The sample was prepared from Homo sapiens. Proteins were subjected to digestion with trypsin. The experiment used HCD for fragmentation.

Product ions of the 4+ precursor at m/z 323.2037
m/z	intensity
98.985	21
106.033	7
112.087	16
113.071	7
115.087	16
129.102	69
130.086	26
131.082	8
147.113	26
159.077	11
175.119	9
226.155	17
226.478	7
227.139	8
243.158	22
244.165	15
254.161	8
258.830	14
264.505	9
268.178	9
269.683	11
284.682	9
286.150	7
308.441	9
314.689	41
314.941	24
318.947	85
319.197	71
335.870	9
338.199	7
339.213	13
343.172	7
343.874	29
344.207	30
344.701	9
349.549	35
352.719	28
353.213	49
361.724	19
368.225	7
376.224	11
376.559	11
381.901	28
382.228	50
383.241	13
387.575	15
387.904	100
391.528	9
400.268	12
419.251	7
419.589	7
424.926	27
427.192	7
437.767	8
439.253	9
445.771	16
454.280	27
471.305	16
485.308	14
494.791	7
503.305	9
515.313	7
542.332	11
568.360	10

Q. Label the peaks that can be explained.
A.
- 147.113: y1 +K
- 244.165: y2 +P
- 400.268: y3 +R
- 471.305: y4 +A
- 568.360: y5 +P
- 284.682: y5^2+
- 503.305: y9^2+
- 335.870: y9^3+
- 387.904: y10^3+ +R
- 269.683: b4^2+
- 361.724: b6^2+ +PS
- 445.771: b8^2+ +PA
- 349.549: b9^3+ +R
- 381.901: b10^3+ +P
- 129.102: y1-H2O
- 130.086: y1-NH3
- 226.155: y2-H2O
- 227.139: y2-NH3
- 383.241: y3-NH3
- 454.280: y4-NH3
- 319.197: y6-H2O^2+
- 494.791: y9-NH3^2+
- 268.178: b2-NH3
- 352.719: b6-H2O^2+
- 353.213: b6-NH3^2+
- 515.313: b9-NH3^2+
- 318.947: p-NH3^4+
- 254.161: internal RP
- 112.087: Imm-R-NH3

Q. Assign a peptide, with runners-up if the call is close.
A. {"KRPRPSPARPK": "confident"}

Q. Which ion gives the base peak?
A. Peak m/z 387.904 -> y10^3+: the last 10 residues (RPRPSPARPK), charge 3+.

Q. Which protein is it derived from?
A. La-related protein 1 (LARP1, Q6PKG0), residues 562 to 572.

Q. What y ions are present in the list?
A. y1, y2, y3, y4, y5, y9 and y10.

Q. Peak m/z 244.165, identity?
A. The peak at m/z 244.165 is the ion y2, which here means the last 2 residues (PK), charge 1+.